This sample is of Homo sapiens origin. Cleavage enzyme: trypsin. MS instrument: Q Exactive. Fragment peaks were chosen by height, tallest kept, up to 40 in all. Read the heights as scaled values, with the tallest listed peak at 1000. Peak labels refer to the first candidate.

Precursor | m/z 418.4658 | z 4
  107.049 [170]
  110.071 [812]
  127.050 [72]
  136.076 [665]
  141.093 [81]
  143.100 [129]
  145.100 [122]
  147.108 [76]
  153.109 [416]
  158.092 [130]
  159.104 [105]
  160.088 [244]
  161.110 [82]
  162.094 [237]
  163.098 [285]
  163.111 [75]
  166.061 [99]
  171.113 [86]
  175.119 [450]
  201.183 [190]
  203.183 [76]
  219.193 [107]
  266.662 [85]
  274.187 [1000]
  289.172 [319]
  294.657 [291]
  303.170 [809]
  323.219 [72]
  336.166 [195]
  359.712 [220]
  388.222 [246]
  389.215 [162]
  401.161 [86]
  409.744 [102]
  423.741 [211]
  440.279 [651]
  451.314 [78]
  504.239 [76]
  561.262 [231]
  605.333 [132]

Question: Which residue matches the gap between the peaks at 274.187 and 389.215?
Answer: A residue mass of 115.027, that of aspartate (D), matches the observed gap of 115.028.

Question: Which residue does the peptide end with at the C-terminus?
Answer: Arginine, i.e. R.

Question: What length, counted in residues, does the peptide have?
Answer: Number of residues: 12.

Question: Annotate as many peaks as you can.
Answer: [(274.187, "y2"), (110.071, "imm(H)"), (303.170, "b2++"), (136.076, "imm(Y)"), (440.279, "a1"), (175.119, "y1"), (388.222, "b4++"), (561.262, "y5"), (359.712, "b3++"), (423.741, "b5++"), (389.215, "y3"), (605.333, "b2"), (158.092, "y1-NH3"), (171.113, "int LG"), (504.239, "y4")]

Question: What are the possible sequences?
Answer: (+304.21)-YHLGAYTGDDVR (confident)

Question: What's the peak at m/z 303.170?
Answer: The ion observed at m/z 303.170 is b2++. It represents the first 2 residues (YH), charge 2+.

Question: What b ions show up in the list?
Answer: b2, b3, b4 and b5.